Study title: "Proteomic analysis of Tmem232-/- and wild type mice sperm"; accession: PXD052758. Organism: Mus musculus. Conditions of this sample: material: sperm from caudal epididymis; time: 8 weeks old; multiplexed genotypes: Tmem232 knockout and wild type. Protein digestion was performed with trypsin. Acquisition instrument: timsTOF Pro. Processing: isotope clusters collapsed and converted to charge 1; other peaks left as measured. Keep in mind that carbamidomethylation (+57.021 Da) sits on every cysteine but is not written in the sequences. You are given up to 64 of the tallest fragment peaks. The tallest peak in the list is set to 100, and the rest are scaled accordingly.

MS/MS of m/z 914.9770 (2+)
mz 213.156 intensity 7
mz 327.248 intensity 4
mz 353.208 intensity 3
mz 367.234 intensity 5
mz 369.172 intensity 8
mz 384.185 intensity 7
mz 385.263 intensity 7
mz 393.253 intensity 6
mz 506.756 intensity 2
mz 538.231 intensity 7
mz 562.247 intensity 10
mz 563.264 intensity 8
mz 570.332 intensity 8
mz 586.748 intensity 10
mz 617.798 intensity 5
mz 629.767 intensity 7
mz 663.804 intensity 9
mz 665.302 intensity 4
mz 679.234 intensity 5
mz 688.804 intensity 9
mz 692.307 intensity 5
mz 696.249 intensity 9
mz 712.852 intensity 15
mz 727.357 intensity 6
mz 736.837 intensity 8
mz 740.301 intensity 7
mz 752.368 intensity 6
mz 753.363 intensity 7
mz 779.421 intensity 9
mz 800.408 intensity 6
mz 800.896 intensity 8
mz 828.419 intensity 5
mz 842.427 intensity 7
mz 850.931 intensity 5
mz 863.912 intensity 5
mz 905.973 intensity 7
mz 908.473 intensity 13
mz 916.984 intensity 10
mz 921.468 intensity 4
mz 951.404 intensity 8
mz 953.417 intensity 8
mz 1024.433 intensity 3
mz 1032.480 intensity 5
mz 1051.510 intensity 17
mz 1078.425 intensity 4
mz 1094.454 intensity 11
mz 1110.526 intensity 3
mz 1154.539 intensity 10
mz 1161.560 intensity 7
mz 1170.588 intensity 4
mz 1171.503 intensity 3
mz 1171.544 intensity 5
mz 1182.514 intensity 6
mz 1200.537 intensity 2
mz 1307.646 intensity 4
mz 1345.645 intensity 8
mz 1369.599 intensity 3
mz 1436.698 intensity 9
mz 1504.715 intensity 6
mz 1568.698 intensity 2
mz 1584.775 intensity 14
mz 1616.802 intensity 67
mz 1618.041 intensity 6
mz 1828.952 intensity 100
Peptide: IVISAGENHEEKEFVK (low)
Measured neutral mass: 1827.939 Da
Marked peaks:
* 1828.952 = parent
* 1616.802 = y14
* 908.473 = y7
* 779.421 = y6
* 1436.698 = b13
* 1345.645 = y11
* 213.156 = b2
* 905.973 = parent-H2O++
* 1161.560 = b11-H2O
* 393.253 = y3
* 752.368 = y13++
* 921.468 = b9
* 1307.646 = b12